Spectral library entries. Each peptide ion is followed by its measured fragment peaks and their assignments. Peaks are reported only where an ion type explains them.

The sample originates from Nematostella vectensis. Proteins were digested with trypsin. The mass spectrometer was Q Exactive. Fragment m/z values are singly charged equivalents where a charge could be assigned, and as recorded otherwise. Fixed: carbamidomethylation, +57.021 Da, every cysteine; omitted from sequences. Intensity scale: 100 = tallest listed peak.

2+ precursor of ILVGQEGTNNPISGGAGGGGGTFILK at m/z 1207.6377
199.180 [10] <a2>; 227.175 [17] <b2>; 260.197 [13] <y2>; 285.155 [6] <internal-VGQ>; 373.279 [5] <y3>; 520.351 [6] <y4>; 640.368 [7] <b6>; 678.416 [6] <y6>;
735.439 [5] <y7>; 792.462 [10] <y8>; 849.479 [11] <y9>; 906.503 [30] <y10>; 977.538 [11] <y11>; 1009.494 [13] <b10-NH3>; 1026.521 [14] <b10>; 1034.560 [18] <y12>;
1091.583 [50] <y13>; 1178.615 [69] <y14>; 1388.752 [100] <y16>; 1502.808 [11] <y17>; 1616.845 [8] <y18>; 1774.906 [20] <y20>; 1903.929 [9] <y21>; 2014.996 [5] <y22-NH3>
Certainty: confident, 99%

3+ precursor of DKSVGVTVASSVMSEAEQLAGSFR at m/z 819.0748
173.128 [10] <internal-VT-CO>; 175.119 [18] <y1>; 185.128 [8] <internal-LA>; 201.087 [8] <internal-EA>; 201.123 [14] <internal-VT>; 217.082 [7] <internal-SE>; 226.119 [7] <b2-H2O>; 244.130 [9] <b2>;
322.187 [15] <y2>; 409.219 [15] <y3>; 466.241 [100] <y4>; 537.278 [98] <y5>; 586.320 [17] <b6>; 650.363 [50] <y6>; 761.395 [9] <y7-NH3>; 778.419 [50] <y7>;
786.432 [12] <b8>; 857.472 [14] <b9>; 907.464 [67] <y8>; 944.503 [4] <b10>; 978.504 [58] <y9>; 1013.526 [19] <b11-H2O>; 1031.533 [13] <b11>; 1107.548 [27] <y10>;
1112.588 [11] <b12-H2O>; 1130.607 [14] <b12>; 1194.577 [62] <y11>; 1325.616 [45] <y12>
Certainty: confident, 99%

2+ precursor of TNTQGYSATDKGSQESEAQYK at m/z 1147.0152
216.098 [3] <b2>; 299.134 [1] <b3-H2O>; 310.176 [5] <y2>; 317.145 [1] <b3>; 420.224 [1] <y3-H2O>; 421.207 [2] <y3-NH3>; 438.235 [1] <y3>; 509.271 [5] <y4>;
638.309 [1] <y5>; 648.266 [2] <b6-NH3>; 665.289 [1] <b6>; 725.344 [3] <y6>; 854.388 [2] <y7>; 1069.477 [2] <y9>; 1126.500 [7] <y10>; 1254.596 [5] <y11>;
1369.622 [2] <y12>; 1470.666 [4] <y13>; 1541.701 [3] <y14>; 1568.681 [1] <b15>; 1628.735 [5] <y15>; 1791.801 [2] <y16>; 1848.822 [8] <y17>; 1855.783 [2] <b18>;
1959.853 [2] <y18-NH3>; 1976.878 [2] <y18>; 2059.917 [1] <y19-H2O>; 2077.919 [6] <y19>; 2293.017 [100] <precursor>
Certainty: confident, 99%

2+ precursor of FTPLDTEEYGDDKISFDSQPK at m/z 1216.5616
183.149 [4] <internal-PL-CO>; 211.144 [2] <internal-PL>; 221.128 [3] <a2>; 226.155 [4] <y2-H2O>; 244.166 [24] <y2>; 326.171 [14] <internal-PLD>; 427.217 [4] <internal-TPLD>; 459.257 [18] <b4>;
556.263 [5] <y5-H2O>; 574.285 [5] <b5>; 685.304 [5] <internal-PLDTEE>; 721.351 [2] <y6>; 808.381 [15] <y7>; 915.406 [2] <b8-H2O>; 921.460 [7] <y8>; 1049.568 [6] <y9>;
1164.591 [8] <y10>; 1207.563 [7] <precursor-H2O++>; 1279.625 [3] <y11>; 1336.640 [16] <y12>; 1499.697 [9] <y13>; 1624.719 [3] <b14>; 1628.734 [6] <y14>; 1757.788 [3] <y15>;
1858.825 [14] <b16>; 1973.859 [7] <b17>; 2165.982 [11] <y19-H2O>; 2183.993 [100] <y19>
Certainty: confident, 99%